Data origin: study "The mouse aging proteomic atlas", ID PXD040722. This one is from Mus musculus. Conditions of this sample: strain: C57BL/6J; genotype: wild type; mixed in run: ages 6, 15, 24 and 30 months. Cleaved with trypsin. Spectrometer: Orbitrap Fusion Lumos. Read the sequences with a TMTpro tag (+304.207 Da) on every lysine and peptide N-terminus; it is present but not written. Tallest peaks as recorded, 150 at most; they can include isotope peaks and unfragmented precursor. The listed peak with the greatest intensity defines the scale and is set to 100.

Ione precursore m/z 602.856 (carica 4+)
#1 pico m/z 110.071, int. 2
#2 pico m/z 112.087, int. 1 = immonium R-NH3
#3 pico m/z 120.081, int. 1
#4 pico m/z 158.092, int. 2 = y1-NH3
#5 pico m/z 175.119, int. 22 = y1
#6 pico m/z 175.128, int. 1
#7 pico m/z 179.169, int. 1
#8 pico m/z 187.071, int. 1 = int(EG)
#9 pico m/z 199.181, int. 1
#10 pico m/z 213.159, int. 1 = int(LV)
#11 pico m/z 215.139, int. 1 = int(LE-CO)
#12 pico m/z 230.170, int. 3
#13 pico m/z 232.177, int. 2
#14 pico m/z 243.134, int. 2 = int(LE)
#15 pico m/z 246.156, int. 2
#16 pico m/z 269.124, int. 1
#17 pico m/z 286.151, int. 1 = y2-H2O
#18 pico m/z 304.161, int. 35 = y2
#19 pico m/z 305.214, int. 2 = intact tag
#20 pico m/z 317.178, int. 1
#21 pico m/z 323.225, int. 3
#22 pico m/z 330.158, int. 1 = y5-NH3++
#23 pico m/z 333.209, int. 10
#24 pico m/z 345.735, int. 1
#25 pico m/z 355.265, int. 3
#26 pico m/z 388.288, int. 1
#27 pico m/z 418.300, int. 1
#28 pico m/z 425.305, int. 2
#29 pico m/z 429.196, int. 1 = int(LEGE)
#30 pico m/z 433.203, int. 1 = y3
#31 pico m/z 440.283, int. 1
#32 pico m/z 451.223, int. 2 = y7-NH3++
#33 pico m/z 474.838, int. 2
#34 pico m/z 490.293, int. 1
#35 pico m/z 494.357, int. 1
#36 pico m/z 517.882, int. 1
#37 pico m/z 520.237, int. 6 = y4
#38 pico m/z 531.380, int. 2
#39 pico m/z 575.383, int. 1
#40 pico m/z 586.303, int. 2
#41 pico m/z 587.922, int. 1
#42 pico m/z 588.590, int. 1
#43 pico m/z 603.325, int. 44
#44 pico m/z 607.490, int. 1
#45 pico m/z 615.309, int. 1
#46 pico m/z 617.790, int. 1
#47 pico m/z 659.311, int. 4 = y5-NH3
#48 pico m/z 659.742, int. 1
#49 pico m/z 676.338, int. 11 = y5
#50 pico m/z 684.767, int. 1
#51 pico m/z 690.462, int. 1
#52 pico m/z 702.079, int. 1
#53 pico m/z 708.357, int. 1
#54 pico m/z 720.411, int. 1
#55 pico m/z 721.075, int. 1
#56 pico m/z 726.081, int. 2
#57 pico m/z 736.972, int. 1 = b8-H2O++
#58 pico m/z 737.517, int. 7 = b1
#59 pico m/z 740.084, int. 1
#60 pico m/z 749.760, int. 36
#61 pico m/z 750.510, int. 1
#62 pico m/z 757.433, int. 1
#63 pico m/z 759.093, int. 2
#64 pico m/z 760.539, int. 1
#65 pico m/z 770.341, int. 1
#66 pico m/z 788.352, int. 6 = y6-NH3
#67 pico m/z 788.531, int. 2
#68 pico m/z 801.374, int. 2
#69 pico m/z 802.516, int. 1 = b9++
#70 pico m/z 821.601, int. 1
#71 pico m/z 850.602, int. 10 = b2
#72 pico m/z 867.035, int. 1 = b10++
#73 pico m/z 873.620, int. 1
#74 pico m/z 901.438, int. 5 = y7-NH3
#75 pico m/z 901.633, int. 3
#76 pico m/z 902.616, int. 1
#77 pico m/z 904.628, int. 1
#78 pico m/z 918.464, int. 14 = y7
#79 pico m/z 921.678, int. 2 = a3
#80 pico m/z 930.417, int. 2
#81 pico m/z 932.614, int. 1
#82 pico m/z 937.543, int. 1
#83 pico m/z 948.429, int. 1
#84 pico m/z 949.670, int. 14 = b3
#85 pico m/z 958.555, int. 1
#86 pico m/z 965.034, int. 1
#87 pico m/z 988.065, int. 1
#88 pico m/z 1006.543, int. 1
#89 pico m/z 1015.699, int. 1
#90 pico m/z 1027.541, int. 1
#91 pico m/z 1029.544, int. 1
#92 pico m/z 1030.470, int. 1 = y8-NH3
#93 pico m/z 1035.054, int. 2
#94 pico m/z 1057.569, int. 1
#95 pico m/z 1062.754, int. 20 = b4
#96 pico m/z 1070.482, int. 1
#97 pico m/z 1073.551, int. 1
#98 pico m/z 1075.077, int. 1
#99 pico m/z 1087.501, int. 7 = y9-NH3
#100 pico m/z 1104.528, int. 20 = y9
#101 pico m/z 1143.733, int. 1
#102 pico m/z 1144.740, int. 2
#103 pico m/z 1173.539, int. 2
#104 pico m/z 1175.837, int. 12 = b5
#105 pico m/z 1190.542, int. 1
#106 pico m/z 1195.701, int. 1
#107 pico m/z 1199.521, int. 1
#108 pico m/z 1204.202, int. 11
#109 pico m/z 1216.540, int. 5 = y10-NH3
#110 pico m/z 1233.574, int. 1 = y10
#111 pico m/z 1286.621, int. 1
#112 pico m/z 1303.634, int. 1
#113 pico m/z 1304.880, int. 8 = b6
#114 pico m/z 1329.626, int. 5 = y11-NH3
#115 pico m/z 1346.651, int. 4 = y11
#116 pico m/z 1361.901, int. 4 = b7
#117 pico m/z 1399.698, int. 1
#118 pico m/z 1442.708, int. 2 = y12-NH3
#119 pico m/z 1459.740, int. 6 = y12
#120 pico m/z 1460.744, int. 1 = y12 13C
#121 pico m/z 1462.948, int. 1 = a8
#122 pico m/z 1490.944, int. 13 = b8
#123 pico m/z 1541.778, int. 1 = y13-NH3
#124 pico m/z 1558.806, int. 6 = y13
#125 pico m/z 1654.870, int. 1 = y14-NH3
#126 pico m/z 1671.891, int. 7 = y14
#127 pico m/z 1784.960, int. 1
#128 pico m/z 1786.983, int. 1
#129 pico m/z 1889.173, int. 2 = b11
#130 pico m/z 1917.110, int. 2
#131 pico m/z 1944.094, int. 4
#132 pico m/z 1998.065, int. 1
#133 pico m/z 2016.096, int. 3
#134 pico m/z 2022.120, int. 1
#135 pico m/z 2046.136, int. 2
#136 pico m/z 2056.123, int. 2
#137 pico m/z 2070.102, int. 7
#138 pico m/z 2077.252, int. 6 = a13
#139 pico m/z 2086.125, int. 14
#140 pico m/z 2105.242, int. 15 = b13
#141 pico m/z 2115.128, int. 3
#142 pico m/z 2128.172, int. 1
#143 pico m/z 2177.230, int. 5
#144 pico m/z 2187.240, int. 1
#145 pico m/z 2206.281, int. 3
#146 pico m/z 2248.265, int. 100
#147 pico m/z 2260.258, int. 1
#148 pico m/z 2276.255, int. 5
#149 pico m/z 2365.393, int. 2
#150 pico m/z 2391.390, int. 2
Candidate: KLVILEGELERSEER (0.99)
Modified residues: only the fixed ones; Elemental formula: C93[13C]14H184N24[15N]4O33; Calculated monoisotopic mass: 2407.3932 Da; Backbone bonds with an ion: 14 of 14; Source protein: Tropomyosin beta chain (Tpm2, P58774); Residues: 168-182; Taxon: Mus musculus; Observed mass: 2407.395 Da; Residues the ladder does not order: none